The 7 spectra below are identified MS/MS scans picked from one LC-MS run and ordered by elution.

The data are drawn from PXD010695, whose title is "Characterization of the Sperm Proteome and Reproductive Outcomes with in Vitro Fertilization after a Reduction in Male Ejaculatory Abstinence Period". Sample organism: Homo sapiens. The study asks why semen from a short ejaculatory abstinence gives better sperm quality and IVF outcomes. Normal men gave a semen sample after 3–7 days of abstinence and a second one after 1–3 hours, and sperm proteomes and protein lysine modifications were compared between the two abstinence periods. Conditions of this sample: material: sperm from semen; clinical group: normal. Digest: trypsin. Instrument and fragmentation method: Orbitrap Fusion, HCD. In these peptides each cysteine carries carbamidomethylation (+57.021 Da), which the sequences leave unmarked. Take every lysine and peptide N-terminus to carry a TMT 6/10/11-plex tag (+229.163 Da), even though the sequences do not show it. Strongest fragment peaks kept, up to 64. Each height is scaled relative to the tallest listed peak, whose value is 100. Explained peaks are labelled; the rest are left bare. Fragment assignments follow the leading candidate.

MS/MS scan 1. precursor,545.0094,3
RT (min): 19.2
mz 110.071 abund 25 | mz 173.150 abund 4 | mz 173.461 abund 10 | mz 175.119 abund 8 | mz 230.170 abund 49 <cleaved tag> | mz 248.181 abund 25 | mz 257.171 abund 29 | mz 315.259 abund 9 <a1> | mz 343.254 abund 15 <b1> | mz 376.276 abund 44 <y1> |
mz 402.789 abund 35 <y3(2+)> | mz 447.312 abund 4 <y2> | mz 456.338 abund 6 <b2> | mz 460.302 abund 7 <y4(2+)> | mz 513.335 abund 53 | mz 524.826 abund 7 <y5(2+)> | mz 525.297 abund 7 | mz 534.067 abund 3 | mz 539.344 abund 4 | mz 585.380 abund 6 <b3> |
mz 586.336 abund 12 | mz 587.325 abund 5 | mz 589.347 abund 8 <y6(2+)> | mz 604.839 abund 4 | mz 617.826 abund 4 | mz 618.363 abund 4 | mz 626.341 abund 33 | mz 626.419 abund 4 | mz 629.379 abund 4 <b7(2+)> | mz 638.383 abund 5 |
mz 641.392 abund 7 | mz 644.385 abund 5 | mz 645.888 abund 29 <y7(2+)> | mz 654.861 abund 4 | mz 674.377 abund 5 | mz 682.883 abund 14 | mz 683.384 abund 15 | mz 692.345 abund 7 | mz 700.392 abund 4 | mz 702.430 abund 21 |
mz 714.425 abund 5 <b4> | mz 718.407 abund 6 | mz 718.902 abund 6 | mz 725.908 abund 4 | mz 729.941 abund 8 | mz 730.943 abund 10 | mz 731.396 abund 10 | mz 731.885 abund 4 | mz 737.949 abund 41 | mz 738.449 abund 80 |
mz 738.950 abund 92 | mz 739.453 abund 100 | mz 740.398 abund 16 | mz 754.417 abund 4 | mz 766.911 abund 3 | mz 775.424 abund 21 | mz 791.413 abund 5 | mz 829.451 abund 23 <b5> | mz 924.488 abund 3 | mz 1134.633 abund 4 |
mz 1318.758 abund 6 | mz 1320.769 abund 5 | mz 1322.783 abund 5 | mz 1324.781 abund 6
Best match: ILEEDKAK
Reliability: 99%
Modified residues: only the fixed ones
Mass error: -0.2 ppm
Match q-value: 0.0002

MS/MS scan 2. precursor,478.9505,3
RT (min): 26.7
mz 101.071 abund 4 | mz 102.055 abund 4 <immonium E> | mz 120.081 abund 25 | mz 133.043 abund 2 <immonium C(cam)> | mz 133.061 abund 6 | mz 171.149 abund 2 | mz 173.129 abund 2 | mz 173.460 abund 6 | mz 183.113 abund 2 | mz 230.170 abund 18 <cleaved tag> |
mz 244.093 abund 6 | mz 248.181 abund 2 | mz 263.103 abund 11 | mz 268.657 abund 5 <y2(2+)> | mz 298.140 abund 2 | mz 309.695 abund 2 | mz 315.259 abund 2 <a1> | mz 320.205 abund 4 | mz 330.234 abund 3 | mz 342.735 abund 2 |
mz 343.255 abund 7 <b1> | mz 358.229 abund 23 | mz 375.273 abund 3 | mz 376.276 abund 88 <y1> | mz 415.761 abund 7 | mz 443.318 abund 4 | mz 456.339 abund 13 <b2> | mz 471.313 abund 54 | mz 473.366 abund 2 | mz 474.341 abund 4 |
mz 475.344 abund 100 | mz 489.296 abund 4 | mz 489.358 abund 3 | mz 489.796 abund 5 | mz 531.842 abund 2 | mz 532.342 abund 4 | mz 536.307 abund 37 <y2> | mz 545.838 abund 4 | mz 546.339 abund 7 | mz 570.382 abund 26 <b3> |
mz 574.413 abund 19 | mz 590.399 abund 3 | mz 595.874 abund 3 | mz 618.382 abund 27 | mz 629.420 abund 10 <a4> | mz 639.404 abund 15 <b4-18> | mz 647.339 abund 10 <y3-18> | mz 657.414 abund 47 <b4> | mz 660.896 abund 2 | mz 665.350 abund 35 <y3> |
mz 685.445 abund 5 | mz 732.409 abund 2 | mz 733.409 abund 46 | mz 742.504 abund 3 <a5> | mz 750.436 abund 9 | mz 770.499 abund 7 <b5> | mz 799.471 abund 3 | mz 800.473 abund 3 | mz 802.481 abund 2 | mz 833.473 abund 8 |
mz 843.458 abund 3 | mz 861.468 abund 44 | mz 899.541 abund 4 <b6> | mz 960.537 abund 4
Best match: LLNSLECK
Reliability: 99%
Modified residues: only the fixed ones
Mass error: -1.5 ppm
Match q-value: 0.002

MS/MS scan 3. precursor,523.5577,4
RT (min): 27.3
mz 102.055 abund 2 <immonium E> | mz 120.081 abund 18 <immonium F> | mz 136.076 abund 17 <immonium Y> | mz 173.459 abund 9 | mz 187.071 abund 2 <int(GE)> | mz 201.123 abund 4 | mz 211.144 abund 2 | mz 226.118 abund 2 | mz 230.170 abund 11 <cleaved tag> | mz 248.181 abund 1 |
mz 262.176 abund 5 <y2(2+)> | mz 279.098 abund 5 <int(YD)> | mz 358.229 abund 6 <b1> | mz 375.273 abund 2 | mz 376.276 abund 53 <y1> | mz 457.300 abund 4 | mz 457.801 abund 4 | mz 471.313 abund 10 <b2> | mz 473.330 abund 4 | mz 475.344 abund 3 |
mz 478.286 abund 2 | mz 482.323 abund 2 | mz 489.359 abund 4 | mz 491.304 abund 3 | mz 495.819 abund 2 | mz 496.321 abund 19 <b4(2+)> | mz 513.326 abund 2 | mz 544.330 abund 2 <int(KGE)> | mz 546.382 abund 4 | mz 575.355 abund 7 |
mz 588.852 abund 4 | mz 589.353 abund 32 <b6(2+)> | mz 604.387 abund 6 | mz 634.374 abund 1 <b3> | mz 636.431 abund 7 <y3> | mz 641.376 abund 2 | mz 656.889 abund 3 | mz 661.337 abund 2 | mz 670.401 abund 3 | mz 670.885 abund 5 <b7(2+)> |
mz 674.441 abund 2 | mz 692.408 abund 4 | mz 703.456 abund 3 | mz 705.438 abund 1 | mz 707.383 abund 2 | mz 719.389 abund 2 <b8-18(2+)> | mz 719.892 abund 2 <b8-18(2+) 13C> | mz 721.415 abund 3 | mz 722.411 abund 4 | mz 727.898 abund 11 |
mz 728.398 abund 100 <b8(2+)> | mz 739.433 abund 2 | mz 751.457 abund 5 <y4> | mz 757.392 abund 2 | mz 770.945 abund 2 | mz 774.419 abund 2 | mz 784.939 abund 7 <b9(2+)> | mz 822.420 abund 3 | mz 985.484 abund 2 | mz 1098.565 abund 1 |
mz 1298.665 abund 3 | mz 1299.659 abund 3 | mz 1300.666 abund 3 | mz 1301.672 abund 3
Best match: QLYKGEYDIFK
Reliability: 99%
Modified residues: only the fixed ones
Mass error: -0.2 ppm
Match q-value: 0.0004

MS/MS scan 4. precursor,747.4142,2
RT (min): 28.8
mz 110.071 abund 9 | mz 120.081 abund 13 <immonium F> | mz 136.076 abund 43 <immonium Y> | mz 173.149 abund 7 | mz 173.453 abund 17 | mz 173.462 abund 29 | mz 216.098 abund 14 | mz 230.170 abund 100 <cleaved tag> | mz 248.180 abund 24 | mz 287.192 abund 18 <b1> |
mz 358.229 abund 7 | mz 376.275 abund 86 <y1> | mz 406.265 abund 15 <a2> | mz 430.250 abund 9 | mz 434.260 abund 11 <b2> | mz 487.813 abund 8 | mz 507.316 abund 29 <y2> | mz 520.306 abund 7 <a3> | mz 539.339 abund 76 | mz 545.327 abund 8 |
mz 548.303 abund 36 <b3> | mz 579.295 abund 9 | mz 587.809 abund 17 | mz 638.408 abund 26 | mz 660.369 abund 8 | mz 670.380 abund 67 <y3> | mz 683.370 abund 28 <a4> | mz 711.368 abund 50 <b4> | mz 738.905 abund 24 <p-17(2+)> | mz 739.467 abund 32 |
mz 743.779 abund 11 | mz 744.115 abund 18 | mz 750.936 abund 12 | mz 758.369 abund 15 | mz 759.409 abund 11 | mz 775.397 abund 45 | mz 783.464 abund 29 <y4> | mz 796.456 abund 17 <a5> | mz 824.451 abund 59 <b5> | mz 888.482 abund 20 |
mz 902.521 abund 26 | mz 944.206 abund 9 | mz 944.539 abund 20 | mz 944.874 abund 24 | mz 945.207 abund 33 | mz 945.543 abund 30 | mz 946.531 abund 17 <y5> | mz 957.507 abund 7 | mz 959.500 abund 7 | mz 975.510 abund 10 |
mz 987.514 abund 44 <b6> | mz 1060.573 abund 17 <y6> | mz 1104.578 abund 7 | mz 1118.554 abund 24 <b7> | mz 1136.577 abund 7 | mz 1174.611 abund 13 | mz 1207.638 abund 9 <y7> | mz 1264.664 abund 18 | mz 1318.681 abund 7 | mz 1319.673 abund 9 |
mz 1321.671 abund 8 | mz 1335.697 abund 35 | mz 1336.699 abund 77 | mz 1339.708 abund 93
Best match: GFNYIYMK
Reliability: 99%
Modified residues: only the fixed ones
Mass error: -1.0 ppm
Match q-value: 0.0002

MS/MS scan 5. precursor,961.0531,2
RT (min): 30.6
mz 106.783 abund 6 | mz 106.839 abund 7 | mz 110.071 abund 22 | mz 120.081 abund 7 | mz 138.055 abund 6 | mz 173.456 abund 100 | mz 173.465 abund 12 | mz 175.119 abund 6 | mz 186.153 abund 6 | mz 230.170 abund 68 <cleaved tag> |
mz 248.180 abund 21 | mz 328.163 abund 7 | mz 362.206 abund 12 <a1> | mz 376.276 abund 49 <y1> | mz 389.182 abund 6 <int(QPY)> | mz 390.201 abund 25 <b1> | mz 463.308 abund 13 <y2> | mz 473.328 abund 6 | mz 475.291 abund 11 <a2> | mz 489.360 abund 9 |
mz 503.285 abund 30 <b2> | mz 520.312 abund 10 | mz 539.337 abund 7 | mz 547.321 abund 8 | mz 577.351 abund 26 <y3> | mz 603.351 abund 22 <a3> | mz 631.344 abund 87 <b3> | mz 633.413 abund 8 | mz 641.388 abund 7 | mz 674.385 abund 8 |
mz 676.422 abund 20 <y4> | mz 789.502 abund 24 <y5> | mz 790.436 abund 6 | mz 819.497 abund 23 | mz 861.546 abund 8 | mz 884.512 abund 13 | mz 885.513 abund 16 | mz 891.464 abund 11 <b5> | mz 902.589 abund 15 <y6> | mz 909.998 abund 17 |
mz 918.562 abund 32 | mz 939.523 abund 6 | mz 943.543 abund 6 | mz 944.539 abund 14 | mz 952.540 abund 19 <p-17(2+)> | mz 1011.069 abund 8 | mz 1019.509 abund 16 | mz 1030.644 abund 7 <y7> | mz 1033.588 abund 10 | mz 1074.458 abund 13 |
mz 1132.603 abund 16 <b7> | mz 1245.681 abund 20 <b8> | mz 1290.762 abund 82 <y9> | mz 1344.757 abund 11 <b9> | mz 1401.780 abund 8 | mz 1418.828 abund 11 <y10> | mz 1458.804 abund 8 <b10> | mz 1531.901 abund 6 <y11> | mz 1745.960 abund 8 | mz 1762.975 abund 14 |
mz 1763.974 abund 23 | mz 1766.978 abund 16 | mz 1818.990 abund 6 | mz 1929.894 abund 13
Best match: CLQPYQLLVNSK
Reliability: 99%
Modified residues: only the fixed ones
Mass error: +0.4 ppm
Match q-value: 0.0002

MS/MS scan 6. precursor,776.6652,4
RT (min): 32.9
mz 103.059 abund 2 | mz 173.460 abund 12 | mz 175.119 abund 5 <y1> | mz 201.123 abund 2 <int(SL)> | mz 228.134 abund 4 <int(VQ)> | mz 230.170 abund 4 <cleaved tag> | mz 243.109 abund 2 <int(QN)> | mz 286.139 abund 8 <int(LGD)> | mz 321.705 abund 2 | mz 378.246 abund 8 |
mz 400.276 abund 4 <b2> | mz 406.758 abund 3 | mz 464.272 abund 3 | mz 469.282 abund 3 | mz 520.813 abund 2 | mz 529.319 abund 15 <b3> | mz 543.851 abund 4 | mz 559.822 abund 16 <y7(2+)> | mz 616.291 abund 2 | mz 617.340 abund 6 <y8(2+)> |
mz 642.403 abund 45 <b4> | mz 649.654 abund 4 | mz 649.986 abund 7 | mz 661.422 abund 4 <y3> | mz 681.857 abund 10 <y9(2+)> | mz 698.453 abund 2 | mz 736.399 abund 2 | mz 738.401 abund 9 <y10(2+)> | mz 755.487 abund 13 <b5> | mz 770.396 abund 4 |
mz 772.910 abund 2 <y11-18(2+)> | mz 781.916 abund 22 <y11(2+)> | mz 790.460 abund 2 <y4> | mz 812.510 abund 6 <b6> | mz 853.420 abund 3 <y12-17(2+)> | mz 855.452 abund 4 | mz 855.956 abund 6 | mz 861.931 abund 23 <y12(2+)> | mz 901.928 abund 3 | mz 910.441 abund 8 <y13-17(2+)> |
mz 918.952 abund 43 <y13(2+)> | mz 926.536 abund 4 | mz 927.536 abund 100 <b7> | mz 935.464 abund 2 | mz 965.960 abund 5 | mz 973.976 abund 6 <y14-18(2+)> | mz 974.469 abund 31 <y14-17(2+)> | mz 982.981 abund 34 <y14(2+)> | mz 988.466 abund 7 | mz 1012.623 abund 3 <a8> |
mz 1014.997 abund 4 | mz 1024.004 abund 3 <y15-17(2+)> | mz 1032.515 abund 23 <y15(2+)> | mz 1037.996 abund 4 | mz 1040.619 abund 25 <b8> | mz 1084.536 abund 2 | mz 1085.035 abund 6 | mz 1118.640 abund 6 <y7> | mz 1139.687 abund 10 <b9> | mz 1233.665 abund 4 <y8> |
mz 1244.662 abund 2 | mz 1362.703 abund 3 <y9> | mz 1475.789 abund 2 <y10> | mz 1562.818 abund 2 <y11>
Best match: AVELLGDIVQNCSLEDSQIEKER
Reliability: 99%
Modified residues: only the fixed ones
Mass error: +1.4 ppm
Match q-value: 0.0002

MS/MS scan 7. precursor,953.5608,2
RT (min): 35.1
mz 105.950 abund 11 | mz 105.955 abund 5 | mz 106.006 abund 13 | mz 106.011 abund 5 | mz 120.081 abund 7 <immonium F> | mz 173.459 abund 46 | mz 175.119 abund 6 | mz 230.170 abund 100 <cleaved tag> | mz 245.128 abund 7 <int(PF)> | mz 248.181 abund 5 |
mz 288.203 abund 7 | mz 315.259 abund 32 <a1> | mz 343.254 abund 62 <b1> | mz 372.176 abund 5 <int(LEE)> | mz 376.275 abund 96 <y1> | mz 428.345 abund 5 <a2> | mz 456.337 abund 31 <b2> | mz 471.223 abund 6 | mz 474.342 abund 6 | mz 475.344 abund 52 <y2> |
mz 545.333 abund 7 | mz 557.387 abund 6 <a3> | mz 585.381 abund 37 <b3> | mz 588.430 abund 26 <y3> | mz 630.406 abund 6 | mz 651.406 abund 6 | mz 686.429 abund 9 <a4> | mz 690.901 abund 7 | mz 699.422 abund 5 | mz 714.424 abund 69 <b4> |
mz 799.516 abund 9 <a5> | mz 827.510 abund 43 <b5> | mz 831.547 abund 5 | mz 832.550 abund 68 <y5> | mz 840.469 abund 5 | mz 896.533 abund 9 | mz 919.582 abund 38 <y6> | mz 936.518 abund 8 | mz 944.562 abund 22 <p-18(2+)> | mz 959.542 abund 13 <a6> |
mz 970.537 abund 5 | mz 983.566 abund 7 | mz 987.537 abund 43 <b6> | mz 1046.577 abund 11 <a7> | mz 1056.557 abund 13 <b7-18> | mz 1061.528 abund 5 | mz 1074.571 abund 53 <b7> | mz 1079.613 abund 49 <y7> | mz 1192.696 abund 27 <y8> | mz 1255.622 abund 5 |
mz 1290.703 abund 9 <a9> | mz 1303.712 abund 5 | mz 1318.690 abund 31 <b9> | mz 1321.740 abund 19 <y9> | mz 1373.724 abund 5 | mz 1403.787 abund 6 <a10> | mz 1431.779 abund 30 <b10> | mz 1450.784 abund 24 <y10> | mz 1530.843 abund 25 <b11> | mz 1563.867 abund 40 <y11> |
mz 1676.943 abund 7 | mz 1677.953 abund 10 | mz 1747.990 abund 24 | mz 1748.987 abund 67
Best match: ILEELCSPFIVK
Reliability: 99%
Modified residues: only the fixed ones
Mass error: +1.0 ppm
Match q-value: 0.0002